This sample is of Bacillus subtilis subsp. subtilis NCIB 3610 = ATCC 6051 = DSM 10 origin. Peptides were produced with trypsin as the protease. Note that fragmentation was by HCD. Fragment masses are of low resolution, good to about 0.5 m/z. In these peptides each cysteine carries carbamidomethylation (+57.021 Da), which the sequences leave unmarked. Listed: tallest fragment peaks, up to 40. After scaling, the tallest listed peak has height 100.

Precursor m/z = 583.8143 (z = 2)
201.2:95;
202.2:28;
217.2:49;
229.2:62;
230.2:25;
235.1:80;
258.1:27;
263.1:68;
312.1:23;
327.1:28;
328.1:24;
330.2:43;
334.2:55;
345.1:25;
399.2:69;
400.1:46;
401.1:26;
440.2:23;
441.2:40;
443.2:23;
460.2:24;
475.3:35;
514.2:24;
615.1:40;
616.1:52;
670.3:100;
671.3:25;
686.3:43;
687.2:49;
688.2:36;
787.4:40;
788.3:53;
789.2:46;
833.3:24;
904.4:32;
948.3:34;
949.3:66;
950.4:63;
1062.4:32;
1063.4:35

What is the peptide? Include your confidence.
VYAYPINQAK [99%]

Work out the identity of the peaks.
235.1: a2+, 263.1: b2+, 334.2: b3+, 443.2: y4-NH3+, 460.2: y4+, 670.3: y6+, 671.3: y6+ isotope, 833.3: y7+, 904.4: y8+, 949.3: b8+

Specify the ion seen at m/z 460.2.
The signal at m/z 460.2 is annotated y4+: the last 4 residues (NQAK), charge 1+.

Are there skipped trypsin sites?
No missed sites.